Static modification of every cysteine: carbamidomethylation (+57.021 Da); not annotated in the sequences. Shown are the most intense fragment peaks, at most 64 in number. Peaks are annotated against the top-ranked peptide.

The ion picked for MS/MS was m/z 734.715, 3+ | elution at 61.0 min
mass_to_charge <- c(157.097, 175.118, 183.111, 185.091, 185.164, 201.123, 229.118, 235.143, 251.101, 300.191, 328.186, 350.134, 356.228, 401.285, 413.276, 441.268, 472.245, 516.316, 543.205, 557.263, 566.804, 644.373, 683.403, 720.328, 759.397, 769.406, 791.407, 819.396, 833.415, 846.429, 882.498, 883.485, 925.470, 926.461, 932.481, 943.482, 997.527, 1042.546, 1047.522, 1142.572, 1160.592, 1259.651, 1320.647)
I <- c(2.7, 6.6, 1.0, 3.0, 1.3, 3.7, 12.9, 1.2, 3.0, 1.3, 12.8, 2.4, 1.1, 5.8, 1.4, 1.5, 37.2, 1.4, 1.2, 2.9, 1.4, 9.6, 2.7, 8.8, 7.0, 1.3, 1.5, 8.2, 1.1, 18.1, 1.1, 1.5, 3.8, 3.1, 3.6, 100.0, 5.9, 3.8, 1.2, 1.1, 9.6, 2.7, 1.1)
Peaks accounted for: 175.118 y1+; 401.285 y3+; 516.316 y4+; 644.373 y5+; 759.397 y6+; 846.429 y7+; 943.482 y8+; 472.245 y8++; 1042.546 y9+; 1320.647 y11+; 229.118 b2+; 328.186 b3+; 441.268 b4+; 683.403 b5+; 882.498 b7+; 997.527 b8+; 1160.592 b9+; 1259.651 b10+; 925.470 y8-H2O+; 926.461 y8-NH3+; 1142.572 b9-H2O+; 201.123 a2+; 300.191 a3+; 413.276 a4+; 157.097 PS-CO internal; 185.091 PS internal; 350.134 ADY internal; 356.228 IK[GG] internal; 543.205 PSDQD internal; 557.263 K[GG]QAD internal
Ranked matches:
1. IDVIK[GG]QADYVPSDQDLLR (99%)
Calculated monoisotopic mass: 2201.1328 Da | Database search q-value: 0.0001 | From protein: Guanine nucleotide-binding protein G(s) subunit alpha isoforms XLas (Gnas, Q6R0H7) | Protein positions: 921-938 | Measured neutral mass: 2201.123 Da

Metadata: The origin of the sample is Mus musculus. Sample conditions: material: macrophages; treatment: lipopolysaccharide; extract: K-ε-GG ubiquitin remnant peptide enrichment. The peptides result from digestion with trypsin. Spectra from Q Exactive, fragmentation method HCD.